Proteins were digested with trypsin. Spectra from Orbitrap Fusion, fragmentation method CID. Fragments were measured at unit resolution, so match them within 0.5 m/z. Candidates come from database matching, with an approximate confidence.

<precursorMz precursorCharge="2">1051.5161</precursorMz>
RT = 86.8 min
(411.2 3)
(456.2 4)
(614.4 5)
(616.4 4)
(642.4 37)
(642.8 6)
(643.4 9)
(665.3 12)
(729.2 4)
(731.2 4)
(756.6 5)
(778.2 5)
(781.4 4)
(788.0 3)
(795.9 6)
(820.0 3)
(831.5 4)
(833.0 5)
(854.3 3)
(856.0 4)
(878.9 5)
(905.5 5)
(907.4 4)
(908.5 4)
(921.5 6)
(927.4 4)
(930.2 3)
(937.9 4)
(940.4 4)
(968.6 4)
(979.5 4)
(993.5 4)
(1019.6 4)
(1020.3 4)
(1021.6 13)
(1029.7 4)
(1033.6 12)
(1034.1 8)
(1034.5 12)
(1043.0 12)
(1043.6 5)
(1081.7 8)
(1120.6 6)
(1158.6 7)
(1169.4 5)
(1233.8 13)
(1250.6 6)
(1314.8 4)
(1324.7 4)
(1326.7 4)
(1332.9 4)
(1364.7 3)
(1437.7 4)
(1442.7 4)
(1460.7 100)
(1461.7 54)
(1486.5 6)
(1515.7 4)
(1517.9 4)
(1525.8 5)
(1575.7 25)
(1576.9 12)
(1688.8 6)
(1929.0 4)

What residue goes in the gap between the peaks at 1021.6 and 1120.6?
The two peaks differ by 99.0; this matches valine (V), residue mass 99.1.

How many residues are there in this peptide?
The peptide has 18 residues.

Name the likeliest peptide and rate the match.
KVWLDPNEVNEISMANSR
Confidence: 0.99

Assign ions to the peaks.
- y6, 665.3
- y8 +EI, 907.4
- y9 +N, 1021.6
- y10 +V, 1120.6
- y13 +PNE, 1460.7
- y14 +D, 1575.7
- y15 +L, 1688.8
- y16^2 +W, 937.9
- b5, 642.4
- b9, 1081.7
- b11 +NE, 1324.7
- b12 +I, 1437.7
- y13-18, 1442.7
- a5, 614.4
- y13 M+1, 1461.7
- y14 M+1, 1576.9